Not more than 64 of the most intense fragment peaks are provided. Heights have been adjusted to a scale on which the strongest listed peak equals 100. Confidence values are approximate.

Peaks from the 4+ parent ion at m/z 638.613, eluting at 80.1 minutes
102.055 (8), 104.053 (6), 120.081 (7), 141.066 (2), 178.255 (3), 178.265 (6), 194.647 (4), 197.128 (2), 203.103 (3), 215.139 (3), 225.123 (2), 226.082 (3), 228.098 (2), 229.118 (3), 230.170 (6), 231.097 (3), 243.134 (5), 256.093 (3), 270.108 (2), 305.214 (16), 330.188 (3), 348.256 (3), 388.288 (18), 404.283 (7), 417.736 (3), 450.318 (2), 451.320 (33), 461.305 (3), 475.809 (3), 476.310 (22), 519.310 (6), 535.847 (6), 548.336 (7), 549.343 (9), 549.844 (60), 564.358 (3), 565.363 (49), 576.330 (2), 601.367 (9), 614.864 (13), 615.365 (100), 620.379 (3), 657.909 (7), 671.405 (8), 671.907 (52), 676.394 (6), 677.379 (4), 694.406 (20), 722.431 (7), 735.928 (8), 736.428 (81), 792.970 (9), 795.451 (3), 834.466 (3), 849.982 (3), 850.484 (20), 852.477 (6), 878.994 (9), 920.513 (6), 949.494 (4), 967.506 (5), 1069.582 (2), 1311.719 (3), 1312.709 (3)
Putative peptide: [TMTpro]-VDK[TMTpro]FMIELDGTENK[TMTpro] (99%)
Mods: a TMTpro tag on the N-terminus, a TMTpro tag on K3 and a TMTpro tag on K14 | Matched intensity: 79% | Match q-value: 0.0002 | From protein: Beta-enolase (Eno3, P21550) | Residues: 90-103 | Taxon: Mus musculus
Assignments: E immonium 102.055, M immonium 104.053, F immonium 120.081, int TE-CO 203.103, int IE-CO 215.139, int IE-H2O 225.123, int LD 229.118, int TE 231.097, int IE 243.134, whole tag 305.214, b_1 404.283, y_5-H2O++ 417.736, y_1 451.320, b_3++ 476.310, b_2 519.310, y_2-NH3 548.336, b_4++ 549.844, y_2 565.363, b_5++ 615.365, b_6++ 671.907, y_3-H2O 676.394, y_3-NH3 677.379, y_3 694.406, b_7++ 736.428, b_8++ 792.970, y_4 795.451, y_5-H2O 834.466, b_9++ 850.484, y_5 852.477, b_10++ 878.994, b_11-H2O++ 920.513, y_6-H2O 949.494, y_6 967.506

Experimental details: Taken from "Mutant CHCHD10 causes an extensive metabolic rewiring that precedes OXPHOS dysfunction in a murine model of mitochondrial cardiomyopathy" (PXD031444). In terms of species, the sample is from Mus musculus. The sample was digested using trypsin. Which instrument and fragmentation? Orbitrap Fusion Lumos and HCD.